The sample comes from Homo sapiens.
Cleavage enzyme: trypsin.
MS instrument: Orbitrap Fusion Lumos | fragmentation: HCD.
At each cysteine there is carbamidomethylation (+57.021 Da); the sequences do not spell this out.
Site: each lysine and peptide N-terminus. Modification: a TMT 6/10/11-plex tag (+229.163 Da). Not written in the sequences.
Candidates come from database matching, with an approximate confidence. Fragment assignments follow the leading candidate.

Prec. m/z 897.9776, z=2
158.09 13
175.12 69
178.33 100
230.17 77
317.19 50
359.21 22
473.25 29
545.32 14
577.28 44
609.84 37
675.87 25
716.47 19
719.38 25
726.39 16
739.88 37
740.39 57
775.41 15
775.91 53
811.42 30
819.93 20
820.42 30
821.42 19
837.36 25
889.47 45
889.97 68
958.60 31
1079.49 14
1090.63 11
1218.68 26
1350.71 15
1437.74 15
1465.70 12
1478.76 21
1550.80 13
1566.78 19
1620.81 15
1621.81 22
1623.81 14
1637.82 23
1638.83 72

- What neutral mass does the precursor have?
  The calculation (m/z − 1.00728) × 2 returns 1793.941 Da.

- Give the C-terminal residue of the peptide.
  Arginine, i.e. R.

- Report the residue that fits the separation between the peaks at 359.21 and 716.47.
  Gap 357.26: lysine (K) with a TMT 6/10/11-plex tag, residue mass 357.26.

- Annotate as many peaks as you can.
  158.09	y1-NH3
175.12	y1
230.17	intact tag
317.19	y3
359.21	b1
545.32	b5(2+)
577.28	y5
609.84	b6(2+)
716.47	b2
739.88	b8(2+)
740.39	b8(2+) isotope
775.41	b9(2+)
837.36	y7
889.47	precursor-NH3(2+)
889.97	precursor-NH3(2+) isotope
958.60	b4
1079.49	y9
1218.68	b6
1478.76	b8

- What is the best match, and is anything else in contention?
  EKLEMEMEAAR (almost certain, 99%)

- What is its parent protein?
  Non-POU domain-containing octamer-binding protein (NONO, Q15233), residues 294 to 304.

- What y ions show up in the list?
  y1, y3, y5, y7 and y9.

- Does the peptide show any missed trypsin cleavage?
  1 skipped, after K2.